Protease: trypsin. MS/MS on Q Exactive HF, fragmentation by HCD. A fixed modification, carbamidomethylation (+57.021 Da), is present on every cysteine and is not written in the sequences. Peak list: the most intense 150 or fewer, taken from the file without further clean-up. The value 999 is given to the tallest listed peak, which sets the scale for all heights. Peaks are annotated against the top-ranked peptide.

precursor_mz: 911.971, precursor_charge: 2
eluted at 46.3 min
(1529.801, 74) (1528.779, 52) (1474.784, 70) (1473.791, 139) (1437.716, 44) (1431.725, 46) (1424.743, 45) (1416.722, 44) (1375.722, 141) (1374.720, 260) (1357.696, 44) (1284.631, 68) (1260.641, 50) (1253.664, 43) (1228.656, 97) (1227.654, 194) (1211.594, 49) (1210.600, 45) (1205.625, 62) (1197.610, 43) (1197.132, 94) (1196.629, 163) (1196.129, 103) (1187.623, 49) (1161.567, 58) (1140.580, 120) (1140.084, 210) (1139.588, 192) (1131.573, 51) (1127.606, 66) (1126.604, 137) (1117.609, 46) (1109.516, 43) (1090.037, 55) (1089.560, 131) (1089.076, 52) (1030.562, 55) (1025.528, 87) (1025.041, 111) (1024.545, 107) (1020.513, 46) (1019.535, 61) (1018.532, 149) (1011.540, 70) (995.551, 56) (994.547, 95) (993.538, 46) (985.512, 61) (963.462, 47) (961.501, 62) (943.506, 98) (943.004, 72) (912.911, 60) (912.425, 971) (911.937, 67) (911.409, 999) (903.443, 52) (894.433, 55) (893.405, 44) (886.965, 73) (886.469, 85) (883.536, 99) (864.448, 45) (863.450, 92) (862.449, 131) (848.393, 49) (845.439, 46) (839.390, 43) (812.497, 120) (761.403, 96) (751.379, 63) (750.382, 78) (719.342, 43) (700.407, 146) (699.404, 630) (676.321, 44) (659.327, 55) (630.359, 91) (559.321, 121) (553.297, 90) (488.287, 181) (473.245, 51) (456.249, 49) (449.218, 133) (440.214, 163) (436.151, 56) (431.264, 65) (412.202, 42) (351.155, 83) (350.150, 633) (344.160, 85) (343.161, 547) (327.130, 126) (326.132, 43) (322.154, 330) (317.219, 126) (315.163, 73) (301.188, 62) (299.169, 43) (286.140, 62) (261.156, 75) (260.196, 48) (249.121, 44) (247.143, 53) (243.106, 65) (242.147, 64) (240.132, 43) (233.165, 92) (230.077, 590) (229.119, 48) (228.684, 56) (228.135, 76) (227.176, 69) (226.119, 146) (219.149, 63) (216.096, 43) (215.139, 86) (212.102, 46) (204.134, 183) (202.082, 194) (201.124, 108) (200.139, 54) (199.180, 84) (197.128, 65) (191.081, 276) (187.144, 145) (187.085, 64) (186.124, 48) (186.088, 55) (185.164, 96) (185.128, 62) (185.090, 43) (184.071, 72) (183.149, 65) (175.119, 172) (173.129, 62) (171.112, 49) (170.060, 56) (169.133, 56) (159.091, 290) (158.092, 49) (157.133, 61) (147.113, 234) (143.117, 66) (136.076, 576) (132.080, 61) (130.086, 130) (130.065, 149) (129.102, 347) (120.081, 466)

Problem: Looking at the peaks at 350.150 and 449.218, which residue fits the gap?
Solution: A difference of 99.068 is observed; it matches valine (V), residue mass 99.068.

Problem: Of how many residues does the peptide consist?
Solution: A total of 15 residues.

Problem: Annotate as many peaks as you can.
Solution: y1 = 147.113 | y2 = 260.196 | y6 = 699.404 | y7 = 812.497 | y8 = 883.536 | y10 = 1126.604 | y11 = 1227.654 | y12 = 1374.720 | y13 = 1473.791 | b2 = 350.150 | b3 = 449.218 | y1-H2O = 129.102 | y1-NH3 = 130.086 | y9-NH3 = 994.547 | y12-NH3 = 1357.696 | a2 = 322.154 | internal-PND = 327.130 | internal-NDL = 343.161 | internal-LPND = 440.214 | internal-PNDLI = 553.297 | F immonium = 120.081 | Y immonium = 136.076 | W immonium = 159.091 | b2 iso1 = 351.155 | y6 iso1 = 700.407 | y9-NH3 iso1 = 995.551 | y10 iso1 = 1127.606 | y11 iso1 = 1228.656 | y12 iso1 = 1375.722 | y13 iso1 = 1474.784

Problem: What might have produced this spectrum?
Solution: YWVFTDQALPNDLIK (confidence 0.99)

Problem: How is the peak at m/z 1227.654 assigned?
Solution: m/z 1227.654 is identified as y11, representing the last 11 residues (TDQALPNDLIK), charge 1+.

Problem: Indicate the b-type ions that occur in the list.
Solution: b2 and b3.